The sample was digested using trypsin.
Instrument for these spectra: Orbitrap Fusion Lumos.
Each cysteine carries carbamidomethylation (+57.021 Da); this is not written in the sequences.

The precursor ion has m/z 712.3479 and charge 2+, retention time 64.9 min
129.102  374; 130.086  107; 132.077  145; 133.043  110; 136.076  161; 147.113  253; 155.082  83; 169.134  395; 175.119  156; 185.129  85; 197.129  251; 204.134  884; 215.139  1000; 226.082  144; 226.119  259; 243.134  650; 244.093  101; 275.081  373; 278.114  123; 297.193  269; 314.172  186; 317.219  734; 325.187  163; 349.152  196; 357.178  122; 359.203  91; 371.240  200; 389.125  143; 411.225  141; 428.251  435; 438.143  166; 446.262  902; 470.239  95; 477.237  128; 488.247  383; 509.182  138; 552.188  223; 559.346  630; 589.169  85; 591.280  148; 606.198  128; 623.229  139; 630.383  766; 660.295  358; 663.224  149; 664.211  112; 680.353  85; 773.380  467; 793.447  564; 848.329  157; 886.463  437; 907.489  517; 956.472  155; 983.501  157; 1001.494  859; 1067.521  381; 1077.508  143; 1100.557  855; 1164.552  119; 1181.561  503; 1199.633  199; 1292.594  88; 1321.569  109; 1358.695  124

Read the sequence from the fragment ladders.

For precursor m/z 712.3479 and charge 2+: neutral mass 1422.681 Da.

With water plus a proton (19.018) as the starting point, the y ladder from the C-terminus reads:
y1 147.113: +128.095 = K
y2 204.134: +57.021 = G
y3 317.219: +113.085 = L/I
y4 446.262: +129.043 = E
y5 559.346: +113.084 = L/I
y6 630.383: +71.037 = A
y7 793.447: +163.064 = Y
y8 907.489: +114.042 = N
y9 1067.521: +160.032 = C(+57.02)
y10 1181.561: +114.040 = N
The last y ion falls 242.13 short of MH+, which corresponds to a gap that may be E + L/I, or K + N (this step gives no order)

The b-ion series, read from the N-terminus, with a start of 1.007 (one proton):
b2 243.134: +242.127 = a gap that may be E + L/I, or K + N (this step gives no order)
b3 357.178: +114.044 = N

Sequence with mass gaps: [242.127 Da]NCNYALELGK. Each L may be isoleucine.

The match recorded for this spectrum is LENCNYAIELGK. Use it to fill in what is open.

Gap 242.127 -> LE (242.127)
Peptide mass: 1422.681 Da (calculated).

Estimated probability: 99%
Identified fragments: y1-H2O (129.102), y1-NH3 (130.086), imm(C(cam)) (133.043), imm(Y) (136.076), y1 (147.113), int AI (185.129), y2 (204.134), a2 (215.139), int EN-H2O (226.082), b2 (243.134), int EN (244.093), int NC (275.081), int NY (278.114), int AIE (314.172), y3 (317.219), int NYA (349.152), b3 (357.178), int NCN (389.125), y4-H2O (428.251), int CNY (438.143), y4 (446.262), int YAIE (477.237), int CNYA (509.182), int NCNY (552.188), y5 (559.346), y10²⁺ (591.280), y6 (630.383), y7 (793.447), b7-NH3 (848.329), y8 (907.489), y9 (1067.521), y10 (1181.561), y11-H2O (1292.594)